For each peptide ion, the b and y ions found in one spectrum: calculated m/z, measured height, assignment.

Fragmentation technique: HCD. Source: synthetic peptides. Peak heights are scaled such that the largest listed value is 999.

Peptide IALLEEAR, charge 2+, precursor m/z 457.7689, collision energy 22
175.12:20 (y1+)
185.13:739 (b2+)
246.16:60 (y2+)
298.21:330 (b3+)
309.17:20 (y5++)
365.71:320 (y6++)
375.20:100 (y3+)
401.23:30 (y7++)
411.30:60 (b4+)
504.24:559 (y4+)
540.34:10 (b5+)
617.33:629 (y5+)
730.41:999 (y6+)
801.45:400 (y7+)

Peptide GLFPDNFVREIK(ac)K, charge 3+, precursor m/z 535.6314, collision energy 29
147.11:10 (y1+)
171.11:60 (b2+)
317.22:30 (y2+)
318.18:20 (b3+)
538.32:80 (y8++)
595.83:70 (y9++)
644.36:999 (y10++)
717.89:340 (y11++)
1075.63:10 (y8+)

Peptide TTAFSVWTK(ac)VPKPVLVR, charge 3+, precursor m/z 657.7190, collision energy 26
203.10:170 (b2+)
274.14:60 (b3+)
583.39:30 (y5+)
589.88:120 (y10++)
682.92:500 (y11++)
732.46:280 (y12++)
775.97:729 (y13++)
808.54:230 (y7+)
849.51:599 (y14++)
885.03:999 (y15++)
907.61:50 (y8+)
935.55:20 (y16++)
1178.76:20 (y10+)